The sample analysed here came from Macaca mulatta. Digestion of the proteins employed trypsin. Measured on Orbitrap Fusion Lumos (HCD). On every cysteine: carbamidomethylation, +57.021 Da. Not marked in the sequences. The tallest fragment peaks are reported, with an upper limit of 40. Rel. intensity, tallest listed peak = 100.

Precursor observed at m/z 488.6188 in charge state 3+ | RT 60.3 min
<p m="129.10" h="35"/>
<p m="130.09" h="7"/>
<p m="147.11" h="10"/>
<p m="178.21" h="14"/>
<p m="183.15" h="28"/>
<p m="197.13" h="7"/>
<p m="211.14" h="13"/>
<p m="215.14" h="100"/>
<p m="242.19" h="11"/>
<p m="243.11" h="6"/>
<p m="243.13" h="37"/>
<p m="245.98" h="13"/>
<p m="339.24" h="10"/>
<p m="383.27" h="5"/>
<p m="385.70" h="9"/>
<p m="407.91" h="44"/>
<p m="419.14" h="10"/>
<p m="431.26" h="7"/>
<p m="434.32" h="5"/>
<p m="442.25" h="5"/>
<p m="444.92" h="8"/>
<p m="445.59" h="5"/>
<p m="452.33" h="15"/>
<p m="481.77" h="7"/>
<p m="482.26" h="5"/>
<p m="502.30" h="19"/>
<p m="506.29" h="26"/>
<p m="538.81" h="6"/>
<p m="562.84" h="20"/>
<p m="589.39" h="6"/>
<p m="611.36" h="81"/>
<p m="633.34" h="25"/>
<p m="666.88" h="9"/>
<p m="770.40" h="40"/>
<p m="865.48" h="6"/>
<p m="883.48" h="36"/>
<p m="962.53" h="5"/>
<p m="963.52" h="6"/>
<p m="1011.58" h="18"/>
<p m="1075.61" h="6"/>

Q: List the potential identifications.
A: LEPLKLHMAGNLK
Estimated confidence: near certain, 99%

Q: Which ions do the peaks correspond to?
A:
y(1)-H2O: 129.10
y(1)-NH3: 130.09
y(1): 147.11
PL-CO internal: 183.15
PL internal: 211.14
a(2): 215.14
y(2)-H2O: 242.19
AGN internal: 243.11
b(2): 243.13
PLK internal: 339.24
y(7)^2+: 385.70
y(11)^3+: 407.91
y(4): 431.26
y(8)^2+: 442.25
PLKL internal: 452.33
y(5): 502.30
y(9)^2+: 506.29
y(10)^2+: 562.84
y(11)^2+: 611.36
y(6): 633.34
y(12)-H2O^2+: 666.88
y(7): 770.40
y(8): 883.48
y(9): 1011.58